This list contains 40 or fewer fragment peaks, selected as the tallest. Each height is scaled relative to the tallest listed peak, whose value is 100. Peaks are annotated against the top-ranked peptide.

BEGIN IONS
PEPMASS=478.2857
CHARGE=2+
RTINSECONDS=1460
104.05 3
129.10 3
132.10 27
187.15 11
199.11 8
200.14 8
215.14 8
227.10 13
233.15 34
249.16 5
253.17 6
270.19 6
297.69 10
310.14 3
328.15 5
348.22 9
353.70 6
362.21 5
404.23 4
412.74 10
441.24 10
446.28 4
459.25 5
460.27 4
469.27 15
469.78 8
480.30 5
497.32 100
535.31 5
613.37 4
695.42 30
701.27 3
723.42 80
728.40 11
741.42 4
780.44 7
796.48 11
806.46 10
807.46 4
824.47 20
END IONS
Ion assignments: y1 at 132.10; y2 at 233.15; y4 at 459.25; b2 at 270.19; b4 at 497.32; b4^2+ at 249.16; b5^2+ at 297.69; b6 at 723.42; b6^2+ at 362.21; b7 at 824.47; b7^2+ at 412.74; y2-H2O at 215.14; y4-H2O at 441.24; b2-NH3 at 253.17; b4-NH3 at 480.30; b6-NH3^2+ at 353.70; b7-H2O at 806.46; a6 at 695.42; a7 at 796.48; internal PE-CO at 199.11; internal PE at 227.10; internal PET-H2O at 310.14; internal PET at 328.15
Best match: IRINPETL
Estimated confidence: secure, 98%
Modifications: none | Molecular formula: C42H74N12O13 | Mass error: +7.3 ppm | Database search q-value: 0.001 | Order taken from the database: I1-R2, I3-N4

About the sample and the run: The sample was sourced from Desulfofundulus sp. TPOSR. Digestion enzyme: trypsin. The peptide ions were fragmented by HCD; the mass spectrometer was Orbitrap Exploris 480.